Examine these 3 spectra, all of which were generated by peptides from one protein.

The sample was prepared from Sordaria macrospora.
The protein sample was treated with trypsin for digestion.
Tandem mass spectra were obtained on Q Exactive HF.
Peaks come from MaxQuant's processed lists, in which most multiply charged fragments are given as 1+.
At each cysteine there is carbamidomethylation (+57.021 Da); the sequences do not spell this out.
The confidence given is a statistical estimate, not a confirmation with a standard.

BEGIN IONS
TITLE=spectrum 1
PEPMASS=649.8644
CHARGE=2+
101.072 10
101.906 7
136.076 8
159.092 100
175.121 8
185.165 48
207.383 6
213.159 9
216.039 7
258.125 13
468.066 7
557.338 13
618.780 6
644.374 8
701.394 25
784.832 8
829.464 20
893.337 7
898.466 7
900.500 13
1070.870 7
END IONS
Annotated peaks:
y1 +R: 175.12
y5: 557.34
y6 +S: 644.37
y7 +G: 701.39
y8 +Q: 829.46
y9 +A: 900.50
b2 +LV: 213.16
a2: 185.17
int WA: 258.13
immonium Q: 101.07
immonium W: 159.09
Peptide call: LVWAQGSPATLR
P(correct): 99%

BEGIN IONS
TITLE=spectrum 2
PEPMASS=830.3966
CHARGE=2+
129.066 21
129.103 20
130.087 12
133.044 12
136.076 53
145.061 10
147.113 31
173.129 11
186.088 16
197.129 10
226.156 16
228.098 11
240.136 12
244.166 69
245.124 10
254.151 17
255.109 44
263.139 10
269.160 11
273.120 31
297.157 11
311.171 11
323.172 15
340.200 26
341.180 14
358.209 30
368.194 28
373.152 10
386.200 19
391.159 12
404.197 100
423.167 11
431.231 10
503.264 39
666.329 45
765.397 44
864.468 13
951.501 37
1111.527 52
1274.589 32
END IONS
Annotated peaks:
y1 +K: 147.11
y2 +P: 244.17
y3 +C: 404.20
y4 +V: 503.26
y5 +Y: 666.33
y6 +V: 765.40
y7 +V: 864.47
y8 +S: 951.50
y9 +C: 1111.53
y10 +Y: 1274.59
b2 +AG: 129.07
b3 +G: 186.09
b4 +S: 273.12
b5 +L: 386.20
y1-H2O: 129.10
y1-NH3: 130.09
y2-H2O: 226.16
b4-H2O: 255.11
b5-H2O: 368.19
a4: 245.12
a5: 358.21
int GS: 145.06
int VY: 263.14
int YVC: 423.17
immonium C(cam): 133.04
immonium Y: 136.08
Peptide call: AGGSLYCSVVYVCPK
P(correct): 99%

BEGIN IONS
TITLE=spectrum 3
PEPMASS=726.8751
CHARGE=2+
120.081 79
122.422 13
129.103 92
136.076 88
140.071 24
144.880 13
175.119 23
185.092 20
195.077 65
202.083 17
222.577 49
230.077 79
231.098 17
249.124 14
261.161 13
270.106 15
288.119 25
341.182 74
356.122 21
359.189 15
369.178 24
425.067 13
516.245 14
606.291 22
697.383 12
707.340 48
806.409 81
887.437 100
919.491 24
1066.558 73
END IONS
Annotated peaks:
y5: 606.29
y6 +T: 707.34
y7 +V: 806.41
y8 +L: 919.49
y9 +F: 1066.56
b2 +ET: 231.10
b3 +G: 288.12
y1-H2O: 129.10
b3-H2O: 270.11
b4-H2O: 369.18
b5-H2O: 516.25
immonium F: 120.08
Peptide call: ETGVFLVTGCIEK
P(correct): 99%

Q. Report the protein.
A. CN hydrolase domain-containing protein (SMACR_04139, A0A8S8ZP07).

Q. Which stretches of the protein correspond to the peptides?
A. ETGVFLVTGCIEK (139-151), AGGSLYCSVVYVCPK (152-166), LVWAQGSPATLR (184-195).

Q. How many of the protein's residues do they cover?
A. In residues: 40 of 490, or 8%.